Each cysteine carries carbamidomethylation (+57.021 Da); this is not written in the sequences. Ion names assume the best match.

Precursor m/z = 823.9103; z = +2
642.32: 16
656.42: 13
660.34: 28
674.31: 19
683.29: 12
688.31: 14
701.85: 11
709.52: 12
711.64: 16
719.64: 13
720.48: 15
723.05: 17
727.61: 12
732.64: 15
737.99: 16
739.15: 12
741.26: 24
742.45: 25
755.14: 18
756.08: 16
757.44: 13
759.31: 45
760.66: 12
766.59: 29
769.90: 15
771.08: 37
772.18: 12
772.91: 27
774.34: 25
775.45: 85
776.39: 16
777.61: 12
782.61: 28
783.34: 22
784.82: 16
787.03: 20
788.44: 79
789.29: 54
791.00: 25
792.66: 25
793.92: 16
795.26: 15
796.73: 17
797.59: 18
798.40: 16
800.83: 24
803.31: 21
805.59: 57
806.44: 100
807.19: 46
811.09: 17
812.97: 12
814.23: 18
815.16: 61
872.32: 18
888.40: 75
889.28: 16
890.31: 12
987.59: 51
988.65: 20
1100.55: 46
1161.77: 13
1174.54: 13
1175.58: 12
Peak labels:
mz,ion
775.45,y(7)
888.40,y(8)
987.59,y(9)
1100.55,y(10)
709.52,y(13)^2
759.31,b(7)
642.32,b(6)-18 or y(6)-18
660.34,y(6) or b(6)
815.16,p-18^2
776.39,y(7) iso1
889.28,y(8) iso1
988.65,y(9) iso1
Likeliest peptide: TQSMVLVLDNDNAAR (99%)
Mods: none
Calculated mass: 1645.8094 Da
Backbone bonds with an ion: 5 of 14

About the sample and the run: Peptides were generated by digestion with trypsin. Fragmentation used: CID. Fragment m/z values are accurate only to about 0.5.